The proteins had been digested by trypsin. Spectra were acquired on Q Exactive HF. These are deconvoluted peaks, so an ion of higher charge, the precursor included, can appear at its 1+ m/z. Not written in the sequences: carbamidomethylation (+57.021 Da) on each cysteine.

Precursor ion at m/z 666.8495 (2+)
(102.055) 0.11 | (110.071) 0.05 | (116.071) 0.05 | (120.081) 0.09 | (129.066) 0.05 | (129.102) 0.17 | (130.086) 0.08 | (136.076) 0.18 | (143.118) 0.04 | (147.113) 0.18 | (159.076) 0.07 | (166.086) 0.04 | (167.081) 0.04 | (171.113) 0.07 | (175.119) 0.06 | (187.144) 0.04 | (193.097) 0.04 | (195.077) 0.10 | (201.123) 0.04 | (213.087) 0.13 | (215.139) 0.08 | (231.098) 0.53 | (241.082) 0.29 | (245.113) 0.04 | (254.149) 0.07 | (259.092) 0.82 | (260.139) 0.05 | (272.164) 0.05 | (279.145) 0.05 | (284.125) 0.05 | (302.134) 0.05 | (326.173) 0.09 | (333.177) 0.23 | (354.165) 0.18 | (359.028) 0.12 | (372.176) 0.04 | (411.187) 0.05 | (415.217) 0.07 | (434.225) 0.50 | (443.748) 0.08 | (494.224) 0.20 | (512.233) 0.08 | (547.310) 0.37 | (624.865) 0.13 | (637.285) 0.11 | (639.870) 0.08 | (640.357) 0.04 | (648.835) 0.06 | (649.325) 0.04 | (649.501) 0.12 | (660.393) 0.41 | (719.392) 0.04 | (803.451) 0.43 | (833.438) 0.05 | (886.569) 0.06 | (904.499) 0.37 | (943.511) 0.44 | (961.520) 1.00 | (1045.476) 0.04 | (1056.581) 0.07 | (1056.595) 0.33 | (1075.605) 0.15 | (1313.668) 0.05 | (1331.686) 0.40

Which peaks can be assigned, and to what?
961.52: y9
259.09: b2
231.10: a2
434.23: y4
943.51: y9-18
803.45: y7
660.39: y6
547.31: y5
904.50: y8
1056.60: y10-18
241.08: b2-18
333.18: y3
354.17: b3-18
147.11: y1
129.10: y1-18
102.06: a1
443.75: y8-18^2+
130.09: y1-17
215.14: internal-LT
512.23: b5-18
171.11: internal-LG
415.22: internal-LGTE(+14.02)
159.08: internal-GT
411.19: b4-18
284.13: internal-GTE(+14.02)-18
302.13: internal-GTE(+14.02)
187.14: internal-LT-28
143.12: internal-LG-28
245.11: internal-TE(+14.02)
372.18: b3

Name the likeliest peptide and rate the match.
EELGTE(+14.02)LLTGEK
Posterior probability: 90%

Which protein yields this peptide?
Phenylalanine ammonia-lyase 1 (PAL1, P35510), residues 675 to 686 (shared; other genes: 1).

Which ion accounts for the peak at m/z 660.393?
Identity of m/z 660.393: y6 - the last 6 residues (LLTGEK), charge 1+.